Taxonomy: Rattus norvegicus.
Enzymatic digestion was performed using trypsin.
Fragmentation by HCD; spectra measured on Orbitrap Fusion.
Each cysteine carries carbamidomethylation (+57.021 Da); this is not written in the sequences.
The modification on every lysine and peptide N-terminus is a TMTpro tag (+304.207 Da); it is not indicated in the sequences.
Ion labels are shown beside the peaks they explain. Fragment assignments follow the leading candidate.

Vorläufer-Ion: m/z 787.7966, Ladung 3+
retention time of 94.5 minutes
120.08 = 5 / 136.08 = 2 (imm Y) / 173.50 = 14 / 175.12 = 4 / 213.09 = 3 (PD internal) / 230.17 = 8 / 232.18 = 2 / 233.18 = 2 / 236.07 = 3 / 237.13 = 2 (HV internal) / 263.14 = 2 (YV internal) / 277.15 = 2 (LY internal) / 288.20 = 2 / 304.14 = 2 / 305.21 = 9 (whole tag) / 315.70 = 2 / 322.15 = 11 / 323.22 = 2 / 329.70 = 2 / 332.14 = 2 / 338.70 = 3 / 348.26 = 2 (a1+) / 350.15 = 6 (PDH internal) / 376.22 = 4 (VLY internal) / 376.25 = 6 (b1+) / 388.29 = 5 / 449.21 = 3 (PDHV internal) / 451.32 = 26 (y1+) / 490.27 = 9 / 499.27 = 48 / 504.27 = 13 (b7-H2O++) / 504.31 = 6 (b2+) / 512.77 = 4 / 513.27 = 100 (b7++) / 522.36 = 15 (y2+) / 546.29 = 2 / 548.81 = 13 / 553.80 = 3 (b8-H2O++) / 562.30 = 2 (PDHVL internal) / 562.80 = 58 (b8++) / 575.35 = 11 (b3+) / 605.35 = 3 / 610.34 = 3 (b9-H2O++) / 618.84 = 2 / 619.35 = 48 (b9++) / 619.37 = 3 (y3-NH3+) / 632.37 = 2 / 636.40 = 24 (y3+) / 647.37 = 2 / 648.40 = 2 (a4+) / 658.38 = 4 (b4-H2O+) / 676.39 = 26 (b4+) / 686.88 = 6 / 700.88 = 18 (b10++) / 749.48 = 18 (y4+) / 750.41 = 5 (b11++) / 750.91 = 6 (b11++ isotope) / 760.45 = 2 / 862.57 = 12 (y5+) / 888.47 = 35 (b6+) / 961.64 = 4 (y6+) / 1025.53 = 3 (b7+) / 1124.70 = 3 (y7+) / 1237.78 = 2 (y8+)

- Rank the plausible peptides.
  #1 AQATPDHVLYVLLNAK (high)

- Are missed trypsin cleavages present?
  Zero missed sites.